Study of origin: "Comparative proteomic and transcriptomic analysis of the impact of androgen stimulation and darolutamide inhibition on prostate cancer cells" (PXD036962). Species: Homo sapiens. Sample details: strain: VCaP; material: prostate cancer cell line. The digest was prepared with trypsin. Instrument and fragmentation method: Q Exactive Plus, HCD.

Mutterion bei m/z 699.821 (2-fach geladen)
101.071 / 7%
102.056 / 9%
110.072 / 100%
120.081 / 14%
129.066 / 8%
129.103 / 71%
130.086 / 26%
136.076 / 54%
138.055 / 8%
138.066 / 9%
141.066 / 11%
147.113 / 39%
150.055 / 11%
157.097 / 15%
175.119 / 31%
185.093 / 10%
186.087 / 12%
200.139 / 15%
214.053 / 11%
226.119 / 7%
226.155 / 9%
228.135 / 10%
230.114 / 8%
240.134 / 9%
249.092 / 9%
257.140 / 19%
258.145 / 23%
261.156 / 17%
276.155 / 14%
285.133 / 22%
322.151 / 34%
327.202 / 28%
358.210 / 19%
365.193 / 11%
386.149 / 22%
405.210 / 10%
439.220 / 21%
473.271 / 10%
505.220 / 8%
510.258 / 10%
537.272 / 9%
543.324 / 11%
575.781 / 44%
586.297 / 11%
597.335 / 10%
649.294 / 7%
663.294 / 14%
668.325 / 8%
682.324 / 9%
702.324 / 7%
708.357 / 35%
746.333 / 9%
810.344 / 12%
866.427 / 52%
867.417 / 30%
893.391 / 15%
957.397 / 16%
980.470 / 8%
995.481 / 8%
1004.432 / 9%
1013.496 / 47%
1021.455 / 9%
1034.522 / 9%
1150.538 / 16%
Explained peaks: 102.056 = immonium E, 110.072 = immonium H, 120.081 = immonium F, 129.103 = y1-H2O, 130.086 = y1-NH3, 136.076 = immonium Y, 147.113 = y1, 185.093 = b2-CH4SO, 249.092 = b2, 257.140 = internal HF-CO, 258.145 = y2-H2O, 276.155 = y2, 285.133 = internal HF, 322.151 = b3-CH4SO, 386.149 = b3, 405.210 = y7++, 439.220 = y3, 510.258 = y4, 575.781 = y10++, 649.294 = y11++, 708.357 = y6, 866.427 = y8, 995.481 = y9-H2O, 1013.496 = y9
Rank 1: TM[+15.9949]HFGTPTAYEK
Est. probability: 99%
Modified residues: oxidation on M2
Elemental formula: C62H91N15O20S
Explained intensity: 59%
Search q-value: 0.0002
Taxon: Homo sapiens
Precursor neutral mass: 1397.627 Da
Stretches of unproven order: P7-T8